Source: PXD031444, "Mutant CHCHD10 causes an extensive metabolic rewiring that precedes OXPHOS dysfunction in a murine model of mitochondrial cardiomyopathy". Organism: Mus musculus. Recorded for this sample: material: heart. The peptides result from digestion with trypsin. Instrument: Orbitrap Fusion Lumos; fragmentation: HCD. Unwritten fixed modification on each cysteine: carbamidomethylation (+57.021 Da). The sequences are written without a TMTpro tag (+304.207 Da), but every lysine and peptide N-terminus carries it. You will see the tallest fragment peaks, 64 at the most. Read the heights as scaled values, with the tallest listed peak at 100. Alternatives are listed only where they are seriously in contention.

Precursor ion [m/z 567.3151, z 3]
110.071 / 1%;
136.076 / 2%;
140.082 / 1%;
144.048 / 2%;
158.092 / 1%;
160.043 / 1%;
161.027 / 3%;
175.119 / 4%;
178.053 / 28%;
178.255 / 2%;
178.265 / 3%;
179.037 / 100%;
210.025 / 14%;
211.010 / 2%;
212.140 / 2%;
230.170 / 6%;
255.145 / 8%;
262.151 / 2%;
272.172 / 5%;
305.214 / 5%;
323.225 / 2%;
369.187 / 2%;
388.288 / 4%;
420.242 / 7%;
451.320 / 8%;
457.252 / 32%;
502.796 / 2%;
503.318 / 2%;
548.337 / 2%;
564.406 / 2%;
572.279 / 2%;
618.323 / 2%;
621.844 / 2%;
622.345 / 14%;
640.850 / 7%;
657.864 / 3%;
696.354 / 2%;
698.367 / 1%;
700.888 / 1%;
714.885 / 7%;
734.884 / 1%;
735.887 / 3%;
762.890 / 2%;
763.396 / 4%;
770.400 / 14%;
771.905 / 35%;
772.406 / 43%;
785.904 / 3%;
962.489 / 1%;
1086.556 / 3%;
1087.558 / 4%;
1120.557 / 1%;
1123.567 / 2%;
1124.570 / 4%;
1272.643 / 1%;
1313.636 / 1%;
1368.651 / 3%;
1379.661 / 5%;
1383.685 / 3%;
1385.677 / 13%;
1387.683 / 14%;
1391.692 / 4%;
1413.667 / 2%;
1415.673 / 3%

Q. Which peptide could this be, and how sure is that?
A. DFEKDANPR (confident, 99%)

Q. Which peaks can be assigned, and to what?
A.
ion	m/z
y1-NH3+	158.092
y1+	175.119
y2-NH3+	255.145
y2+	272.172
intact tag	305.214
y3-NH3+	369.187
b1+	420.242
y4+	457.252
y6++	502.796
y5+	572.279
b5++	622.345
y8++	640.850
b6++	657.864
b3+	696.354
b7++	714.885

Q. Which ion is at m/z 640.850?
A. You are looking at y8++ at m/z 640.850, which corresponds to the last 8 residues (FEKDANPR), charge 2+.